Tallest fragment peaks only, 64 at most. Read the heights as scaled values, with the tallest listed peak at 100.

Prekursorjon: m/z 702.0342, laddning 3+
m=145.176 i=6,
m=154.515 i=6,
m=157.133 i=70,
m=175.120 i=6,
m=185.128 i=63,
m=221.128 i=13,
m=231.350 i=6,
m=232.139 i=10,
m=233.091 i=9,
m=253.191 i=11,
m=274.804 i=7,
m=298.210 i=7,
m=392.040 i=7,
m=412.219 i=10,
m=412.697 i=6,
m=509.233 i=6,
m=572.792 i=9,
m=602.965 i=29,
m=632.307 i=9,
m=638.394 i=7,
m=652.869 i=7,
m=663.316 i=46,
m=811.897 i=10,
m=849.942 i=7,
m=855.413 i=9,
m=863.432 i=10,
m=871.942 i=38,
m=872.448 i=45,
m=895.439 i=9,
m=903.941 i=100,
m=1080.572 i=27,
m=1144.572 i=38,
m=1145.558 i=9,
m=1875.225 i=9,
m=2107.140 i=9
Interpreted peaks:
| m/z | ion |
|---|---|
| 175.120 | y1 +R |
| 232.139 | y2 +G |
| 1144.572 | y10 |
| 572.792 | y10++ |
| 811.897 | y14++ |
| 855.413 | y15++ +S |
| 903.941 | y16++ +P |
| 602.965 | y16+++ |
| 185.128 | b2 +AI |
| 298.210 | b3 +I |
| 638.394 | y6-CH4SO |
| 1080.572 | y10-CH4SO |
| 632.307 | y11-H2O++ |
| 871.942 | y16-CH4SO++ |
| 895.439 | y16-NH3++ |
| 157.133 | a2 |
| 412.219 | internal-IPSN |
| 663.316 | internal-PSNINH |
| 872.448 | y16-CH4SO++ M+1 |
Possible peptides:
#1 AIIPSNINHPESEPM[Oxidation]IIGR (prob. 0.90)
Mods: oxidation on M15
Calculated monoisotopic mass: 2103.0783 Da
Precursor mass error: +1.2 ppm
Matched intensity: 81%
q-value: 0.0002
Protein's organism: Bacillus subtilis
Precursor neutral mass: 2103.081 Da
Order not shown by the fragments: A1-I2, N6-H9, P10-I17

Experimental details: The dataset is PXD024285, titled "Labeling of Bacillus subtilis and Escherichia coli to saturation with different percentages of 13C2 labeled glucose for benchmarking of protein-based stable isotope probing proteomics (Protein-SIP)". Species in the dataset: Escherichia coli and Bacillus subtilis subsp. subtilis 6051-HGW. Cell pellets lysed in SDS/DTT buffer at 95 °C, FASP tryptic digestion; 400-800 ng peptides on C18 precolumn and 50 cm PepMap C18 column, 140 min gradient, Q Exactive Plus, MS1 resolution 70,000, data-dependent MS/MS. Sample conditions: strain: ATCC 6051; material: cells; medium: Bacillus minimal medium with glucose; treatment: glucose-2-13C labeling; dose: 0% 13C2 glucose (natural abundance). Protease used: trypsin. Acquisition: HCD on Q Exactive Plus.